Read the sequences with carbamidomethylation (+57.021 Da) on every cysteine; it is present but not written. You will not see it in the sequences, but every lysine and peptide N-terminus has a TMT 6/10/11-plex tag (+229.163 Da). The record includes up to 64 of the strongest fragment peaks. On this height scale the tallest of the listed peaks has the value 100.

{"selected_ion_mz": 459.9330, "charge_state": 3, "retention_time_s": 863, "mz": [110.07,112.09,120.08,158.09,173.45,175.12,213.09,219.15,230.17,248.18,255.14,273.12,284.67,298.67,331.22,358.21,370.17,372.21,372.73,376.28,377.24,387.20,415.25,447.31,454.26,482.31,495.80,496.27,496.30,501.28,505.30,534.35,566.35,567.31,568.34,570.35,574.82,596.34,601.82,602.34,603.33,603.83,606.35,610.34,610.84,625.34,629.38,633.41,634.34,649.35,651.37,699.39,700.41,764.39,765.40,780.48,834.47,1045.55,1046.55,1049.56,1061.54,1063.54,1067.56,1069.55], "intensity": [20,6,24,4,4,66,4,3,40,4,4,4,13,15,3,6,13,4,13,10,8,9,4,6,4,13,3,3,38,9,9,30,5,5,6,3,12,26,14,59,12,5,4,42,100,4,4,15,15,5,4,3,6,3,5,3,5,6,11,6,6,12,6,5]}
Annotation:
175.12,y1
387.20,y3
372.73,y4++
501.28,y6++
377.24,b1
505.30,b2
634.34,b3
496.30,b4++
602.34,b6++
158.09,y1-NH3
273.12,y2-NH3
370.17,y3-NH3
606.35,a3
454.26,prec-NH3+++
570.35,KPD internal
699.39,EKPD internal
112.09,imm. R-NH3
120.08,imm. F
230.17,intact tag
Best candidate: FQEKPDR
Posterior probability: 99%
Could also be: none
Theoretical neutral mass: 1376.7818 Da
Matched intensity: 41%
Protein match: Secernin-1 (SCRN1, Q12765)
Neutral mass: 1376.777 Da
Order not fixed by the main ion series: P5-D6
Probable second peptide in the scan: TQHFVSAK [z=3] - y1 376.28, y2 447.31, y3 534.35, b3 596.34, y4 633.41, y5 780.48

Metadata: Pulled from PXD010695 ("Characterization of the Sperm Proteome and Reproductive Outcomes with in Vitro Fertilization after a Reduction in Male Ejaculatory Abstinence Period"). The sample comes from Homo sapiens. Sample conditions: material: sperm from semen; clinical group: normal. The digesting enzyme was trypsin. Tandem mass spectra were obtained on Orbitrap Fusion by means of HCD fragmentation.